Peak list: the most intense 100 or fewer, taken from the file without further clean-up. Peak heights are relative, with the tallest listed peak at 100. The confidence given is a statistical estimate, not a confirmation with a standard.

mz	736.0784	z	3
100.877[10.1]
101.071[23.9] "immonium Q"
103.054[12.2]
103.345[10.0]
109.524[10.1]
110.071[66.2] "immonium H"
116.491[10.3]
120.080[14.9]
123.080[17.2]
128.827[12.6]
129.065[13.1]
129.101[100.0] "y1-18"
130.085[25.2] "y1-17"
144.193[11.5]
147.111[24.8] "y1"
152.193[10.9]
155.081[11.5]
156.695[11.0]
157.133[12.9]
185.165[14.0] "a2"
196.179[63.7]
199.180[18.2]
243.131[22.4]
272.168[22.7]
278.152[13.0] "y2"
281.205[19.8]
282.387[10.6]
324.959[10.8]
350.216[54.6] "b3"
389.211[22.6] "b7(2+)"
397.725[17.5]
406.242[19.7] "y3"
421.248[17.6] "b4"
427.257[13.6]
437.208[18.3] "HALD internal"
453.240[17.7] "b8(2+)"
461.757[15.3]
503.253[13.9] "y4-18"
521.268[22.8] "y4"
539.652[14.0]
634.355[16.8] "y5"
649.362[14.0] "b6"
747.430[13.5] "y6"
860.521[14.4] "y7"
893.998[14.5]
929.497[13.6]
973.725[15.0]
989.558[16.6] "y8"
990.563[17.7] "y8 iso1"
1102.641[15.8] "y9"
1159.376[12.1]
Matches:
- VLHALDQQQAIELLLDKMK - high
Formula: C98H168N26O29S; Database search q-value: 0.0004; From protein: Transcription termination factor Rho (rho, Q8CJR6); Protein positions: 653-671; Organism: Streptomyces coelicolor; Observed mass: 2205.213 Da

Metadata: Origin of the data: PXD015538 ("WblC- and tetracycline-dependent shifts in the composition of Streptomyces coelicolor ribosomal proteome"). The origin of the sample is Streptomyces coelicolor A3(2). Sample details: strain: A3(2); material: 70S ribosome fraction; genotype: wblC deletion mutant; treatment: tetracycline; dose: 0.25 µg/ml; time: 2 h. Proteolytic enzyme: trypsin. Recorded with HCD fragmentation (instrument: Q Exactive).